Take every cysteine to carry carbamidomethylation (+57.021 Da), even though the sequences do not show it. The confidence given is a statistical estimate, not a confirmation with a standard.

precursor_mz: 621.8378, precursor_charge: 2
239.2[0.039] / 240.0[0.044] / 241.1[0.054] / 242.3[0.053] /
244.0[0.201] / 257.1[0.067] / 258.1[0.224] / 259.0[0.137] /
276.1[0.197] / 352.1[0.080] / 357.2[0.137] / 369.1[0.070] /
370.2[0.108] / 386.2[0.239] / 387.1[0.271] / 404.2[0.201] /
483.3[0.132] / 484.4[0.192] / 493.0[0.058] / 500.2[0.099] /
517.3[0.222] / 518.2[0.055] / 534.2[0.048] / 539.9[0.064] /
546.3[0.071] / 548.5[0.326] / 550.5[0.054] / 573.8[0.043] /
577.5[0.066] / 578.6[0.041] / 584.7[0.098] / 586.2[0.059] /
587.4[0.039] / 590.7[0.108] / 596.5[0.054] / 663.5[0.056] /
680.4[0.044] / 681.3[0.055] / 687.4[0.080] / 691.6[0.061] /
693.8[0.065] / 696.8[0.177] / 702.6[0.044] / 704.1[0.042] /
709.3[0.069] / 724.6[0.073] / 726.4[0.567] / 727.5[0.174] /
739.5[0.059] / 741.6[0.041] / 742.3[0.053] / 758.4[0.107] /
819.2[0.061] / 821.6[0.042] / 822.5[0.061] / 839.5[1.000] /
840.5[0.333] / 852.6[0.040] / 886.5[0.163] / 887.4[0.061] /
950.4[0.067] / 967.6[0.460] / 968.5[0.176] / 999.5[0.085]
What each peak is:
m/z 276.1: y2
m/z 404.2: y3
m/z 517.3: y4
m/z 758.4: y6
m/z 886.5: y7
m/z 999.5: y8
m/z 244.0: b2
m/z 357.2: b3
m/z 726.4: b6
m/z 839.5: b7
m/z 967.6: b8
m/z 484.4: b8++
m/z 548.5: b9++
m/z 258.1: y2-H2O
m/z 386.2: y3-H2O
m/z 387.1: y3-NH3
m/z 709.3: b6-NH3
m/z 821.6: b7-H2O
m/z 822.5: b7-NH3
m/z 500.2: y4-NH3 or y8++
m/z 518.2: y4 M+1
m/z 727.5: b6 M+1
m/z 840.5: b7 M+1
m/z 887.4: y7 M+1
m/z 968.5: b8 M+1
Likeliest peptide: DQIKQIIQQE 0.99
PTMs: none
Formula: C53H91N15O19
Backbone bonds with an ion: 7 of 9
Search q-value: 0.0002
Protein match: V-type proton ATPase catalytic subunit A (vma1, P31406)
Residues: 485-494
Order not fixed by the main ion series: D1-Q2, Q5-I6

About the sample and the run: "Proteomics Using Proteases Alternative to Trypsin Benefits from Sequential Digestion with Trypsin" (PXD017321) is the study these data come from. Origin (species): Schizosaccharomyces pombe OY26. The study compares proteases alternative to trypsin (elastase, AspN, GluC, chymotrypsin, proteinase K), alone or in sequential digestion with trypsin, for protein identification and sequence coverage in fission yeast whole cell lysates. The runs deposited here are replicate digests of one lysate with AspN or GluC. Digestion was done with Asp-N. The instrument was LTQ Orbitrap Elite, and the fragmentation method was CID. Fragment m/z values are accurate only to about 0.5.